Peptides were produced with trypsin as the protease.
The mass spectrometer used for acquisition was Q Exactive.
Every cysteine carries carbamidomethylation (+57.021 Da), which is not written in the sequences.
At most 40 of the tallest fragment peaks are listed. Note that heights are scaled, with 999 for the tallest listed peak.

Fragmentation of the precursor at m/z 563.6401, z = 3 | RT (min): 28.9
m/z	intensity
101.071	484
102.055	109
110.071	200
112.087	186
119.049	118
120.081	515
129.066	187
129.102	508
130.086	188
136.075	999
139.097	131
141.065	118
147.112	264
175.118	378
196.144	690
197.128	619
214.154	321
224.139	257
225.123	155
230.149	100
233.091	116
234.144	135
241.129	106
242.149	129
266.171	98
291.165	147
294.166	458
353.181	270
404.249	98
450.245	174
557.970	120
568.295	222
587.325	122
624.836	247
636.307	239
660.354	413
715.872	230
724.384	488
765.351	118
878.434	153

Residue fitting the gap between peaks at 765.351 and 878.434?
Spacing 113.083 -> leucine or isoleucine (L/I), residue mass 113.084.

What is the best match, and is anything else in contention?
QLQALTRLEGEFQR
Reliability: confident
Also possible: none

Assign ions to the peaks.
immonium F at 120.081 | y12^2 at 724.384 | a1 at 101.071 | y11^2 at 660.354 | y1 at 175.118 | a2 at 214.154 | b3-NH3 at 353.181 | b2-H2O at 224.139 | y10^2 at 624.836 | y5 at 636.307 | y12-NH3^2 at 715.872 | y9^2 at 568.295 | immonium R-NH3 at 112.087 | y3 at 450.245 | b2-NH3 at 225.123 | y7 at 878.434 | b2 at 242.149 | y6 at 765.351 | immonium E at 102.055

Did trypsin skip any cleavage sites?
Count: 1. Location: after R7.

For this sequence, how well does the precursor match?
The mass error is -1.2 ppm, as the calculated m/z is 563.6408.

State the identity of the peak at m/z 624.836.
It is y10^2 at m/z 624.836: the last 10 residues (LTRLEGEFQR), charge 2+.

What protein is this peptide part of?
Extracellular matrix protein 1 (ECM1, F6QYS3), residues 356 to 369.